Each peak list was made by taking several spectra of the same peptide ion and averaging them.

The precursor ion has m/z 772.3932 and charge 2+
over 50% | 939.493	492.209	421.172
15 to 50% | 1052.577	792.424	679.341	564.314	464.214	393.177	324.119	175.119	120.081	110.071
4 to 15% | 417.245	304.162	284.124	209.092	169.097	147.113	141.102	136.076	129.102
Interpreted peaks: y(1) at 175.119; y(2) at 304.162; y(3) at 417.245; y(4) at 564.314; y(5) at 679.341; y(6) at 792.424; y(7) at 939.493; y(8) at 1052.577; b(2) at 209.092; b(3) at 324.119; b(4) at 421.172; b(5) at 492.209; a(4) at 393.177; a(5) at 464.214; int(PA-CO) at 141.102; int(PA) at 169.097; int(DPA) at 284.124; immonium F at 120.081
What it could be:
1) Q[-17.0265]PDPAIFLDFLER (99%)
Elemental formula: C73H106N16O21; From protein: Probable iron export ATP-binding protein FetA (fetA, P77279); Protein positions: 111-123; Order not shown by the fragments: Q1-P2

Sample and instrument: The sample was prepared from Escherichia coli. Fragmentation was done with HCD.